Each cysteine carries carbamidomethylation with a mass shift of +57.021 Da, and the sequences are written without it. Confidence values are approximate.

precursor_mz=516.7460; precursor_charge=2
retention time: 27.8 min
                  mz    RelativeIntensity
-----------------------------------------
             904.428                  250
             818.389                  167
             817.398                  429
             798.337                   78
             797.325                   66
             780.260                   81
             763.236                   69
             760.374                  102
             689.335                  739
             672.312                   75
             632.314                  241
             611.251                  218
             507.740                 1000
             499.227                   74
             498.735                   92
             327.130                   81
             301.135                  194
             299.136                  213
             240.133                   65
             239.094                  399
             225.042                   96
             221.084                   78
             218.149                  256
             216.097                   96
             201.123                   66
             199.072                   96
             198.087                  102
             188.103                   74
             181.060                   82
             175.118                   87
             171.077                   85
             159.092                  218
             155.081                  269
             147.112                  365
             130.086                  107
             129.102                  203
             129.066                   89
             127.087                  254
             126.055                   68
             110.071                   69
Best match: QSGAGNNWAK [almost certain]
Formula: C43H65N15O15; Error: -1.0 ppm; Share of listed intensity explained: 66%; Cleavages seen: 7 of 9; Neutral mass: 1031.477 Da
What each peak is: 129.066 -> int. GA | 129.102 -> y1-H2O | 130.086 -> y1-NH3 | 147.112 -> y1 | 159.092 -> immonium W | 188.103 -> a2 | 198.087 -> b2-H2O | 199.072 -> b2-NH3 | 201.123 -> y2-NH3 | 216.097 -> b2 | 218.149 -> y2 | 327.130 -> b4-NH3 | 507.740 -> precursor-H2O^2+ | 611.251 -> b7-H2O | 632.314 -> y5 | 672.312 -> y6-NH3 | 689.335 -> y6 | 760.374 -> y7 | 797.325 -> b8-H2O | 817.398 -> y8 | 904.428 -> y9

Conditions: The specimen is from Homo sapiens. Fragmentation = HCD.